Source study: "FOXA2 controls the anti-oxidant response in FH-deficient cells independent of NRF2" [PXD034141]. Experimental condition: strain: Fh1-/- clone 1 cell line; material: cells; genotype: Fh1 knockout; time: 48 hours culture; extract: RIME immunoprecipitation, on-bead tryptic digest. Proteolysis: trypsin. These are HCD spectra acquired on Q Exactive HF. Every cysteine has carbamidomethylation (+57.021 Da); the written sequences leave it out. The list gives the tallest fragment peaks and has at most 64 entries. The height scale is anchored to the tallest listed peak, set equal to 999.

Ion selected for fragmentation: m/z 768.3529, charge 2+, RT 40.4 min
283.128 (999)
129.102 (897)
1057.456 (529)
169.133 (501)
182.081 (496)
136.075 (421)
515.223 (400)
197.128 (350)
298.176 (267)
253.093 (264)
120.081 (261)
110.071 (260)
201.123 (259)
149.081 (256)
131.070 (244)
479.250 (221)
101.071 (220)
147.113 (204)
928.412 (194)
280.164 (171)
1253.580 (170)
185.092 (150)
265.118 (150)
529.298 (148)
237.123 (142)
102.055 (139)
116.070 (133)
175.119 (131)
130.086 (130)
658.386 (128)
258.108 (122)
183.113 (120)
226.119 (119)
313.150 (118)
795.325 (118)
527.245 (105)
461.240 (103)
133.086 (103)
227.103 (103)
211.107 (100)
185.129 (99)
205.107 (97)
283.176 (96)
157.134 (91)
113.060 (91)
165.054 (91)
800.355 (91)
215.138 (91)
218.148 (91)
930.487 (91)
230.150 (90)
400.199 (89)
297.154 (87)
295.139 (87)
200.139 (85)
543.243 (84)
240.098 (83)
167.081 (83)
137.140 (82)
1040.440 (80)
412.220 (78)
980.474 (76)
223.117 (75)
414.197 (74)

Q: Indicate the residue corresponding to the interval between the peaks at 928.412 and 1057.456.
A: The gap comes to 129.044. The residue that fits is glutamate (E), residue mass 129.043.

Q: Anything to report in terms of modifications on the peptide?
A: No.

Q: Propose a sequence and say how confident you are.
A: VYHDPSTQEPVTY
Confidence: 99%

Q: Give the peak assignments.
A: Imm-Q = 101.07 | Imm-E = 102.06 | Imm-H = 110.07 | Imm-Y = 136.08 | y1 = 182.08 | y2-H2O = 265.12 | internal PVT-H2O = 280.16 | y2 = 283.13 | internal PVT = 298.18 | b3 = 400.20 | internal PSTQ = 414.20 | y4-H2O = 461.24 | y4 = 479.25 | b4 = 515.22 | internal PSTQE = 543.24 | b7 = 800.36 | b8 = 928.41 | b9-NH3 = 1040.44 | b9 = 1057.46 | b11 = 1253.58

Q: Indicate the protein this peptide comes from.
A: Plectin (Plec, Q9QXS1), residues 3324 to 3336.